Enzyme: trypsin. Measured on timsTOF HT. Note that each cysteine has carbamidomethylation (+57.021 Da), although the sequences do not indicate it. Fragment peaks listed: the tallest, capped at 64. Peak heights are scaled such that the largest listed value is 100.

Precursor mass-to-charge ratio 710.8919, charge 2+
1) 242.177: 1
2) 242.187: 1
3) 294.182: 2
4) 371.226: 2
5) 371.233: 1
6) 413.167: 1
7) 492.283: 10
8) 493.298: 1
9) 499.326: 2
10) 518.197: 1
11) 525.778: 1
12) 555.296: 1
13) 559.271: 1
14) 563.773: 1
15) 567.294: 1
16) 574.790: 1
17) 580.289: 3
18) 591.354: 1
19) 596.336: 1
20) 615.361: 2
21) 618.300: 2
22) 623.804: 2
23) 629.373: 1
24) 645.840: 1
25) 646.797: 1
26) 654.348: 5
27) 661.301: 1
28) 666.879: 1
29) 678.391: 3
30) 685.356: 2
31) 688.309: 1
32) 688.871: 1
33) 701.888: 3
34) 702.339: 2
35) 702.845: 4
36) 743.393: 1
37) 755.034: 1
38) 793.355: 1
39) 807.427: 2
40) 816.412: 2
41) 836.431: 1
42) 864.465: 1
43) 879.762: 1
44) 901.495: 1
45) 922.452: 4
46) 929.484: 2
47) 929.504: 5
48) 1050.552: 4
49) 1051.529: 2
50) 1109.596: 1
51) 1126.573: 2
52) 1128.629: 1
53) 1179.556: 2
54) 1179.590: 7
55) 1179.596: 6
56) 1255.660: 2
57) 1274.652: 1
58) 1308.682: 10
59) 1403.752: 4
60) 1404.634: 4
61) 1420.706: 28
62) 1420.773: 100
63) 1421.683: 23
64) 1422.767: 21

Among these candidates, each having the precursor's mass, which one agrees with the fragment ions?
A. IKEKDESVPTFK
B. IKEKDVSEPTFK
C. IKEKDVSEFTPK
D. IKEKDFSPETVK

(A)
Matched b and y ions by option: 16 for A, 13 for B, 12 for C and 10 for D.

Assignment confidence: 0.99
Identified fragments: b(2) 242.19, y(2) 294.18, b(3) 371.23, y(4) 492.28, b(4) 499.33, y(9)(2+) 525.78, b(10)-H2O(2+) 555.30, y(5) 591.35, b(5)-H2O 596.34, y(11)-NH3(2+) 645.84, y(11)(2+) 654.35, y(6) 678.39, precursor-H2O(2+) 701.89, b(6) 743.39, y(7) 807.43, a(8) 901.50, y(8) 922.45, b(8) 929.48, y(9) 1050.55, b(10)-H2O 1109.60, y(10) 1179.59, b(11) 1274.65, precursor 1420.77